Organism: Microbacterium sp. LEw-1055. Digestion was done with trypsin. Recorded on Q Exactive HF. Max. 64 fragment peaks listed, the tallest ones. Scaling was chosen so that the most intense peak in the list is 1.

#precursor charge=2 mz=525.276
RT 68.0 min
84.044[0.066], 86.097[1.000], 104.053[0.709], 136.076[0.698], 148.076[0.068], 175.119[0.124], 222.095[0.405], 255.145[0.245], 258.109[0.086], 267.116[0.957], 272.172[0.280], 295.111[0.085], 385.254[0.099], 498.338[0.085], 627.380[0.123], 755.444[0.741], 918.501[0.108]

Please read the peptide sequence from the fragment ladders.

With m/z 525.276 and charge 2+, the precursor has a neutral mass of 1048.537 Da.

For the y series, read from the C-terminus and start from water plus a proton (19.018):
y1 175.119: +156.101 = R
y2 272.172: +97.053 = P
y3 385.254: +113.082 = L/I
y4 498.338: +113.084 = L/I
y5 627.380: +129.042 = E
y ion 755.444: +128.064 = a gap consistent with Q, or A + G
y ion 918.501: +163.057 = Y
Gap between the last y ion and the whole peptide (MH+): 131.04 = M

Result: MY[gap 128.064]ELLPR, incomplete where a mass is shown. Any L could be I.

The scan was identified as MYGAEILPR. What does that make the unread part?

Gap 128.064 -> GA (128.059)
Its calculated mass is 1048.538 Da, and the precursor gives 1048.537.

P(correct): 0.99
Fragment ions:
mz,ion
86.097,Imm-L/I
267.116,a2
755.444,y7
104.053,Imm-M
136.076,Imm-Y
272.172,y2
255.145,y2-NH3
175.119,y1
627.380,y5
918.501,y8
385.254,y3
258.109,GAE internal
498.338,y4
295.111,b2
84.044,Imm-E-H2O